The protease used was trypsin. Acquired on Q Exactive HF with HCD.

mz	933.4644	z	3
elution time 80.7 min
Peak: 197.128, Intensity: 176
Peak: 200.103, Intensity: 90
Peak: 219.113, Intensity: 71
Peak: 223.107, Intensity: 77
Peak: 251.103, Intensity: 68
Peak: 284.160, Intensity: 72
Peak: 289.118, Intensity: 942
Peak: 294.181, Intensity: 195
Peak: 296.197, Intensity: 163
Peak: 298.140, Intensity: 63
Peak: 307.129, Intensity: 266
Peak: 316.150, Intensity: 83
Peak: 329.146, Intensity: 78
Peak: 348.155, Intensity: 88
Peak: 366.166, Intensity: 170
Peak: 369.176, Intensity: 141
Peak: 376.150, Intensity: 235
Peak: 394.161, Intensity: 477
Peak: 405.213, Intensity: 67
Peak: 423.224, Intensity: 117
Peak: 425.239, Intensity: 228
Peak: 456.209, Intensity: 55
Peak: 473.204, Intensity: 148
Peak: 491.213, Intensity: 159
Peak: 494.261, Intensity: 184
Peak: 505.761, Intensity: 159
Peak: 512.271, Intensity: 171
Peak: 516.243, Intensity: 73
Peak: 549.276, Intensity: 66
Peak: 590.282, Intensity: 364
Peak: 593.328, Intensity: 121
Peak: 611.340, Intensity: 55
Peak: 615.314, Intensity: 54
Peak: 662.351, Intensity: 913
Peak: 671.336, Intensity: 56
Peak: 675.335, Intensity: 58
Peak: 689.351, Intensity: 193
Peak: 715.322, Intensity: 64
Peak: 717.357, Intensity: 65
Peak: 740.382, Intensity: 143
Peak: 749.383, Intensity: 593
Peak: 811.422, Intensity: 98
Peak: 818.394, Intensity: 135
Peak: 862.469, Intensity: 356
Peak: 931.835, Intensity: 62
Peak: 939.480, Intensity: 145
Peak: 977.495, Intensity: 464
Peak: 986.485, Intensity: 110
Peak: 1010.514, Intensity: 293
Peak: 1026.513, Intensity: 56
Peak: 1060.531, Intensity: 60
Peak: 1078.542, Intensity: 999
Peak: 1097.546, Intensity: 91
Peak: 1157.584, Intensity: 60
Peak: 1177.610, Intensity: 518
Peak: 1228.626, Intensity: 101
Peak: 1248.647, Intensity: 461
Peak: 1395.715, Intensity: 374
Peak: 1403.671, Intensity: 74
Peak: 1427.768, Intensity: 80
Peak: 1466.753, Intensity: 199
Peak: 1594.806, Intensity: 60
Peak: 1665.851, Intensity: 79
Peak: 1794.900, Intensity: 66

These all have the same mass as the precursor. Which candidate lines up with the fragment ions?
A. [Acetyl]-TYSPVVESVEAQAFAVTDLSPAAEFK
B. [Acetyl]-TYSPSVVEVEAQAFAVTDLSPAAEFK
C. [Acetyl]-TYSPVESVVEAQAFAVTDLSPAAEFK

Best fit: A
Matches among the b and y ions: 22 for A, 19 for B and 20 for C.

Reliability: 0.99
Fragment assignments: [(294.181, "y2 +FK"), (423.224, "y3 +E"), (494.261, "y4 +A"), (662.351, "y6 +PA"), (749.383, "y7 +S"), (862.469, "y8 +L"), (977.495, "y9 +D"), (1078.542, "y10 +T"), (1177.610, "y11 +V"), (1248.647, "y12 +A"), (1395.715, "y13 +F"), (1466.753, "y14 +A"), (1594.806, "y15 +Q"), (1665.851, "y16 +A"), (1794.900, "y17 +E"), (307.129, "b2 +[Acetyl]-TY"), (394.161, "b3 +S"), (491.213, "b4 +P"), (590.282, "b5 +V"), (689.351, "b6 +V"), (818.394, "b7 +E"), (1403.671, "b13"), (405.213, "y3-H2O"), (1060.531, "y10-H2O"), (289.118, "b2-H2O"), (376.150, "b3-H2O"), (473.204, "b4-H2O"), (671.336, "b6-H2O"), (986.485, "b9-H2O"), (366.166, "a3"), (197.128, "PV internal"), (200.103, "AQ internal"), (219.113, "AF internal"), (223.107, "YS-CO internal"), (251.103, "YS internal"), (284.160, "SPV internal"), (296.197, "PVV internal"), (298.140, "VES-H2O internal"), (316.150, "VES internal"), (329.146, "EAQ internal"), (348.155, "YSP internal"), (369.176, "PAAE internal"), (425.239, "PVVE internal"), (512.271, "PVVES internal"), (516.243, "PAAEF internal"), (611.340, "PVVESV internal")]